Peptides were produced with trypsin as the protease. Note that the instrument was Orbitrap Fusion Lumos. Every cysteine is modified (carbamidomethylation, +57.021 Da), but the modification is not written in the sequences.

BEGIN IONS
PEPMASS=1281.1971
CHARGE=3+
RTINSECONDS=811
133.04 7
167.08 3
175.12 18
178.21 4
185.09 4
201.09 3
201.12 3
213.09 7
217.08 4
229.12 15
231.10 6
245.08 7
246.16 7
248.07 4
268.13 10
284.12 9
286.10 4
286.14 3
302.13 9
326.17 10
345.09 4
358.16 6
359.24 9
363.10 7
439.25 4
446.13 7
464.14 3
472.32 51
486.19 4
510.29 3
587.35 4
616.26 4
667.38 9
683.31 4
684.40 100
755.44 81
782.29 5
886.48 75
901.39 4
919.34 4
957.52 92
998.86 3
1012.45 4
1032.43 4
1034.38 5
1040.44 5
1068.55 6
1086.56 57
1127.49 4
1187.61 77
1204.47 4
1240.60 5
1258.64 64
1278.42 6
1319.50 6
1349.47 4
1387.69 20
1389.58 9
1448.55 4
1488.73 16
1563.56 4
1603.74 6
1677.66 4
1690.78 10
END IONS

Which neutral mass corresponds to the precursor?
Subtract 1.00728 from the m/z and multiply the result by 3: 3840.569 Da.

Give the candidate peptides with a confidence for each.
IDEPSTPYHSMMGDDEDACSDTEATEAMAPDILAR - confident

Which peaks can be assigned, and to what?
133.04 = imm(C(cam)); 167.08 = int(PS-H2O); 175.12 = y1; 185.09 = int(PS); 201.09 = int(EA); 201.12 = a2; 213.09 = int(PD); 217.08 = int(DT); 229.12 = b2; 231.10 = int(TE); 245.08 = int(DE); 246.16 = y2; 248.07 = int(CS); 268.13 = int(PST-H2O); 284.12 = int(APD); 286.14 = int(PST); 302.13 = int(TEA); 326.17 = int(PDI); 345.09 = int(CSD-H2O); 358.16 = b3; 359.24 = y3; 363.10 = int(CSD); 439.25 = int(PDIL); 464.14 = int(CSDT); 472.32 = y4; 510.29 = int(PDILA); 587.35 = y5; 667.38 = y6-NH3; 683.31 = int(PSTPYH); 684.40 = y6; 755.44 = y7; 886.48 = y8; 957.52 = y9; 1068.55 = y10-H2O; 1086.56 = y10; 1127.49 = b10; 1187.61 = y11; 1258.64 = y12; 1387.69 = y13; 1389.58 = b12; 1488.73 = y14; 1690.78 = y16

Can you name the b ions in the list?
b2, b3, b10 and b12.

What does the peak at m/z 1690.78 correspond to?
m/z 1690.78 = y16; the last 16 residues (SDTEATEAMAPDILAR), charge 1+.